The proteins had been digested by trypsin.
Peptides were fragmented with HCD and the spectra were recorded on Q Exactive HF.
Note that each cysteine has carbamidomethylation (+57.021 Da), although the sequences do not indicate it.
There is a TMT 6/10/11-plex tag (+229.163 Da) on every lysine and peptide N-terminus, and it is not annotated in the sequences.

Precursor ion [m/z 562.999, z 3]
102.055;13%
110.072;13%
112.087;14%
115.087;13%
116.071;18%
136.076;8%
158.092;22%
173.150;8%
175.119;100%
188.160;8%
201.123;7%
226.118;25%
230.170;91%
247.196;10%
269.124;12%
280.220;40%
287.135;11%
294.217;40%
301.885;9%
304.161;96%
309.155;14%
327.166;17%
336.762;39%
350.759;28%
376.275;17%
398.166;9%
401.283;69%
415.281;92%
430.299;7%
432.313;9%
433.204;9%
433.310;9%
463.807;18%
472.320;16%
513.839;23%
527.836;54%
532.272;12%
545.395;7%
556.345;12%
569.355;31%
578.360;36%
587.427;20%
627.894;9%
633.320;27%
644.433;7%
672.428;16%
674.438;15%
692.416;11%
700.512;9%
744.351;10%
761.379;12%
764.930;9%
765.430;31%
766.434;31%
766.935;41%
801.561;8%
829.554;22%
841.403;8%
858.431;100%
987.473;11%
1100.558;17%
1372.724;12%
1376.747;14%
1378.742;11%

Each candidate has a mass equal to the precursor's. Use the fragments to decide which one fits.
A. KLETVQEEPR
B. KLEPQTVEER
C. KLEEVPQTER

B, which is KLEPQTVEER. Series b and y, matched ions: 10 for A, 20 for B and 12 for C.

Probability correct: 0.99
Interpreted peaks: 175.119: y1+ | 858.431: y7+ | 304.161: y2+ | 415.281: b3++ | 230.170: intact tag | 527.836: b5++ | 294.217: b1++ | 578.360: b6++ | 569.355: b6-H2O++ | 350.759: b2++ | 633.320: y5+ | 226.118: int. PQ | 158.092: y1-NH3+ | 829.554: b3+ | 587.427: b1+ | 463.807: b4++ | 327.166: int. PQT | 1100.558: y9+ | 112.087: imm(R-NH3) | 309.155: int. PQT-H2O | 102.055: imm(E) | 532.272: y4+ | 761.379: y6+ | 987.473: y8+ | 287.135: y2-NH3+ | 692.416: b8++ | 744.351: y6-NH3+ | 627.894: b7++ | 433.204: y3+ | 700.512: b2+ | 801.561: a3+ | 841.403: y7-NH3+ | 201.123: int. TV